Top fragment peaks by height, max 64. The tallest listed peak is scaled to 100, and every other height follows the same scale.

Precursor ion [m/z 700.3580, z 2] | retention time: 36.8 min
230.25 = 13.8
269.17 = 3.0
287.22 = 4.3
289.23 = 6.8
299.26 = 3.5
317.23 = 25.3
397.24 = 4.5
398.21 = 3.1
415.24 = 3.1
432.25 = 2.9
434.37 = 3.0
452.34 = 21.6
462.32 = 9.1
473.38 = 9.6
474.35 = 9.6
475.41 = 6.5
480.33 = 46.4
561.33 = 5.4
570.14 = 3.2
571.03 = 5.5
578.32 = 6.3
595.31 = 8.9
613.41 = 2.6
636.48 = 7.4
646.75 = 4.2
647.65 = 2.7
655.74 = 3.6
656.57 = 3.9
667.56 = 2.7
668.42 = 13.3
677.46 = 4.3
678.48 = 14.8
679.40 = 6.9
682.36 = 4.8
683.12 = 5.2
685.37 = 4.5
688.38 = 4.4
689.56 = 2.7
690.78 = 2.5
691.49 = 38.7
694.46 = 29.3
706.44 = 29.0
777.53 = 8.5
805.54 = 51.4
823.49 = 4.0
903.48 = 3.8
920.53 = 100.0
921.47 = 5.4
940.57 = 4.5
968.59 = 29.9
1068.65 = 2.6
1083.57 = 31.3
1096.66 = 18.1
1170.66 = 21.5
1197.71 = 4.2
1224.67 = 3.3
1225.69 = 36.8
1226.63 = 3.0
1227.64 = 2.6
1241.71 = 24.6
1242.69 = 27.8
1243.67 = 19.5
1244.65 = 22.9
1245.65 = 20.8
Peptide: [+229.1629]-SYPEVYQER
Confidence: secure, 99%
Formula: C60[13C]4H95N14[15N]O20
Intensity explained: 66%
Bonds covered: 8 of 8
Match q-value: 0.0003
Source protein: DEP domain-containing protein 1B (DEPDC1B, Q8WUY9)
Position in protein: 480-488
Organism: Homo sapiens
Precursor neutral mass: 1398.701 Da
Order not fixed by the main ion series: none
Peaks accounted for: 287.22 (y2-NH3); 317.23 (b1); 415.24 (y3-NH3); 432.25 (y3); 452.34 (a2); 462.32 (b2-H2O); 480.33 (b2); 578.32 (y4-NH3); 595.31 (y4); 677.46 (y5-NH3); 678.48 (a4); 688.38 (b4-H2O); 691.49 (precursor-H2O²⁺); 694.46 (y5); 706.44 (b4); 777.53 (a5); 805.54 (b5); 823.49 (y6); 903.48 (y7-NH3); 920.53 (y7); 921.47 (y7 13C); 940.57 (a6); 968.59 (b6); 1068.65 (a7); 1083.57 (y8); 1096.66 (b7); 1197.71 (a8); 1225.69 (b8); 1226.63 (b8 13C)

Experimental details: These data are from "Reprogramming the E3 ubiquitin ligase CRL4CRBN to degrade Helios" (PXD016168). Species: Homo sapiens. Conditions of this sample: run type: fraction series; strain: Jurkat; material: cells; health: T-cell acute lymphoblastic leukemia cell line; time: 4 hours; tmt channels: vehicle (DMSO) x3, ALV1 1 µM, ALV2 1 µM; fraction: 12. Enzyme used for proteolysis: trypsin. Instrument = Orbitrap Fusion Lumos; fragmentation = CID. Low-resolution MS/MS; allow 0.5 m/z on fragment masses.